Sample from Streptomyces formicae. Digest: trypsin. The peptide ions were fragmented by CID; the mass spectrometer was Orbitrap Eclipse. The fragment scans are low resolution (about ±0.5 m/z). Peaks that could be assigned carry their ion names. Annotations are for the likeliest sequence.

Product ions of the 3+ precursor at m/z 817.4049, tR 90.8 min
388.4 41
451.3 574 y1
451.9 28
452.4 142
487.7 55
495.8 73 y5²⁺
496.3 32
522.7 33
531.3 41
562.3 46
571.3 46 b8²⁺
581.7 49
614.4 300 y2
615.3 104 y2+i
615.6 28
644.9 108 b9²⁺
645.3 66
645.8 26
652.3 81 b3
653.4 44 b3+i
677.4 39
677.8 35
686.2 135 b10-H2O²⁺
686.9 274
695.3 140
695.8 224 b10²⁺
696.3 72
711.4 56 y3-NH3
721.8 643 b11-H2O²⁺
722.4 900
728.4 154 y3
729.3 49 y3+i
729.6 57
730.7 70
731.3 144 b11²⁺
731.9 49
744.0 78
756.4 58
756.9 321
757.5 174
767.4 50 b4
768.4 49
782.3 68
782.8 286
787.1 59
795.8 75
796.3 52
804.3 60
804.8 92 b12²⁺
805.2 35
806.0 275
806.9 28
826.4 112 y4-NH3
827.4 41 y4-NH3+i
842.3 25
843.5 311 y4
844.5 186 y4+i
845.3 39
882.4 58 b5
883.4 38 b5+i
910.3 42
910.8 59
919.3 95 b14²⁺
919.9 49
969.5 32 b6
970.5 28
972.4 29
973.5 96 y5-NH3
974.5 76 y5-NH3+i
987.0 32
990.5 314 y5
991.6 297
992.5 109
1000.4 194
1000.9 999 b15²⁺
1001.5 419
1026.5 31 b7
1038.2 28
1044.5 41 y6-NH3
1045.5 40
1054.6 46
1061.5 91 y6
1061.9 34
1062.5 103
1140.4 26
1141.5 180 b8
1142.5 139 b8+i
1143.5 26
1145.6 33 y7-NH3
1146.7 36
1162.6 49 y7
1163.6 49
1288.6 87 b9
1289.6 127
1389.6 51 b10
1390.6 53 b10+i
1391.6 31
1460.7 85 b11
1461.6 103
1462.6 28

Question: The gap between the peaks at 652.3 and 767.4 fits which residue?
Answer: The interval measures 115.1 and matches aspartate (D), residue mass 115.0.

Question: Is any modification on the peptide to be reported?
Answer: Yes. Modification list: a TMTpro tag on the N-terminus and a TMTpro tag on K16.

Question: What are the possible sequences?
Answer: (tmtpro)-SFLDDSGDFTAFDNYK(tmtpro) (prob. 99%)